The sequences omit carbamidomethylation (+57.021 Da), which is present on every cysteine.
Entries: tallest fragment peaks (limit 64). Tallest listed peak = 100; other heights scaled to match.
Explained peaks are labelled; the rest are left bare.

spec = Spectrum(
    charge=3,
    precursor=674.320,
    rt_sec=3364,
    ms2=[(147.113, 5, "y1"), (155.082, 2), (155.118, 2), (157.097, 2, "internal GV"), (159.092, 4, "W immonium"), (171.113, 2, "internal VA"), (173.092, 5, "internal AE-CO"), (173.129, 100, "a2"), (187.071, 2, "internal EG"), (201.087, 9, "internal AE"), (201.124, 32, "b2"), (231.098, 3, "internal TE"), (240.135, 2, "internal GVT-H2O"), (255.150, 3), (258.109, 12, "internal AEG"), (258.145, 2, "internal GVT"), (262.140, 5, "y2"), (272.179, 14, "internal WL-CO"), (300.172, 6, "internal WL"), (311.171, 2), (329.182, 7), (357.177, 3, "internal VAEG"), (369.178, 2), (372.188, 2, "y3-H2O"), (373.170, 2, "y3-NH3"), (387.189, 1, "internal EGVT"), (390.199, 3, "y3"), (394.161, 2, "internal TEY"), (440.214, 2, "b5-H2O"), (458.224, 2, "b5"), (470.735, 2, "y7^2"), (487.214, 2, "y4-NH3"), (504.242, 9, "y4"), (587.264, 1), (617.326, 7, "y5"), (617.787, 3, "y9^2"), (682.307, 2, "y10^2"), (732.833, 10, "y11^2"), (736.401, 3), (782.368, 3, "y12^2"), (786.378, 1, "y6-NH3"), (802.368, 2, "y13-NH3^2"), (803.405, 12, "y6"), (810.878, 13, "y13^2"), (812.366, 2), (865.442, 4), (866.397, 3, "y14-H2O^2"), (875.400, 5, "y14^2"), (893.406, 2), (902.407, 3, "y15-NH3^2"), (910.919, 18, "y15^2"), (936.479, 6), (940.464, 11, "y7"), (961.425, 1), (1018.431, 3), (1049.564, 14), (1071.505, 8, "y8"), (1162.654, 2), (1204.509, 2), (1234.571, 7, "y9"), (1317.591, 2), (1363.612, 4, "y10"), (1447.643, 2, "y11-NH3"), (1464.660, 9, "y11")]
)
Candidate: TVAEGVTEYMHWLNQDK
Conf.: almost certain
Calculated mass: 2019.9360 Da | Bonds covered: 15 of 16 | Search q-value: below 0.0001 | From protein: ADP-L-glycero-D-manno-heptose-6-epimerase (hldD, Q7MY46) | Residues: 296-312 | Taxon: Photorhabdus laumondii | Stretches of unproven order: T1-V2

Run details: The sample analysed here came from Photorhabdus laumondii. Cell pellets lysed in deoxycholate buffer, reduced with TCEP, alkylated with chloroacetamide, trypsin digested, desalted on C18 spin columns; nanoLC C18 30 min gradient on Q Exactive Plus, label-free quantification. The protease here was trypsin.